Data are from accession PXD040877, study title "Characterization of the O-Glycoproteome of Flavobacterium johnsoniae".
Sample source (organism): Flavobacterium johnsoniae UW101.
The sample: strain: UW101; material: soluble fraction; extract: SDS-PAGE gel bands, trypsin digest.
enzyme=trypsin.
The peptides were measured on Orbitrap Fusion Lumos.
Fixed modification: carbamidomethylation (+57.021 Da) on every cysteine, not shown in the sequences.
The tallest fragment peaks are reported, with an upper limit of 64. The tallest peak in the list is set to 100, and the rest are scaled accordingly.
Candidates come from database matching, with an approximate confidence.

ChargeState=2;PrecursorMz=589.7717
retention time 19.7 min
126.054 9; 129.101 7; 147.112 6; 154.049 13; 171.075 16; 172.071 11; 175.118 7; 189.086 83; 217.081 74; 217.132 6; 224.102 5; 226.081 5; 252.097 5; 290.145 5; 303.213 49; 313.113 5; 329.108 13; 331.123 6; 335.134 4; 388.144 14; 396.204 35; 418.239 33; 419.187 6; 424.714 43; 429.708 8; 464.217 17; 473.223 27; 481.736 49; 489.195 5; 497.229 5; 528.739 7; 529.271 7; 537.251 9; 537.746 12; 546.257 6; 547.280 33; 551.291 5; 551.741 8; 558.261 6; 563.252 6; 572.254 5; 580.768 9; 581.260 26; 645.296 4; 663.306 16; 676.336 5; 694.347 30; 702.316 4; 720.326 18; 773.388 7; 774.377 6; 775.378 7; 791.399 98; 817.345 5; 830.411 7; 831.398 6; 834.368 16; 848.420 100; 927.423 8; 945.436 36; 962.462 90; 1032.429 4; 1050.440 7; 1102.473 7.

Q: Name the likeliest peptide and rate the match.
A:
1) SENGPFEDRK [secure, 99%]

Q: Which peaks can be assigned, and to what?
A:
y1-H2O 129.10
y1 147.11
int NG 172.07
a2 189.09
b2 217.08
y2 303.21
b3-H2O 313.11
b3 331.12
b4 388.14
y6^2+ 396.20
y3 418.24
y7^2+ 424.71
y8-NH3^2+ 473.22
y8^2+ 481.74
int PFED 489.20
y4-H2O 529.27
y9-H2O^2+ 537.25
y9-NH3^2+ 537.75
y9^2+ 546.26
y4 547.28
precursor-H2O^2+ 580.77
precursor-NH3^2+ 581.26
int PFEDR 645.30
y5-H2O 676.34
y5 694.35
y6-H2O 773.39
y6-NH3 774.38
y6 791.40
y7-H2O 830.41
y7-NH3 831.40
y7 848.42
y8-NH3 945.44
y8 962.46
b9 1032.43

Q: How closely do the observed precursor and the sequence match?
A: The error is -6.4 ppm relative to the theoretical m/z of 589.7755.

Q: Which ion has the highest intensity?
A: What appears at m/z 848.420 is y7, namely the last 7 residues (GPFEDRK), charge 1+.

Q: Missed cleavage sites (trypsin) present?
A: 1, after R9.

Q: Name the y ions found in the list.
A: y1, y2, y3, y4, y5, y6, y7, y8 and y9.